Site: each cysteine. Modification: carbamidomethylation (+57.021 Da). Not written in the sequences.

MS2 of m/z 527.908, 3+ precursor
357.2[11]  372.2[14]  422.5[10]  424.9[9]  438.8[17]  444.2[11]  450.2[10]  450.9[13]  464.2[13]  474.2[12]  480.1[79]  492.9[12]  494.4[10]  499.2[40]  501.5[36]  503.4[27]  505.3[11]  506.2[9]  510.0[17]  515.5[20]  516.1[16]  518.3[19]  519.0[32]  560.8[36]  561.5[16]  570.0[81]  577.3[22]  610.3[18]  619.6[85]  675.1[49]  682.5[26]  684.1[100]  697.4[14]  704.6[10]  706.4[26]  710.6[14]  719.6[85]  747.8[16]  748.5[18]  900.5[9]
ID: SGAEVHTGHELCER (99%)
Modified residues: only the fixed ones | Calculated monoisotopic mass: 1580.7002 Da | Intensity explained: 67%
Labelled peaks:
  422.5 y6^2
  438.8 b9^2
  444.2 b5
  450.9 y7^2
  464.2 y3
  480.1 y12^3
  494.4 b10-H2O^2
  499.2 y13^3
  501.5 y8^2
  503.4 b10^2
  570.0 y9^2
  577.3 y4
  619.6 y10^2
  682.5 b7
  684.1 y11^2
  704.6 b13^2
  706.4 y5
  719.6 y12^2
  747.8 y13^2
  900.5 y7

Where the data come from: Taxon: Oryza sativa. Conditions of this sample: material: undifferentiated cultured cells; extract: tryptic digest. Digestion protease: trypsin. MS instrument: LTQ Orbitrap. Fragment masses are of low resolution, good to about 0.5 m/z.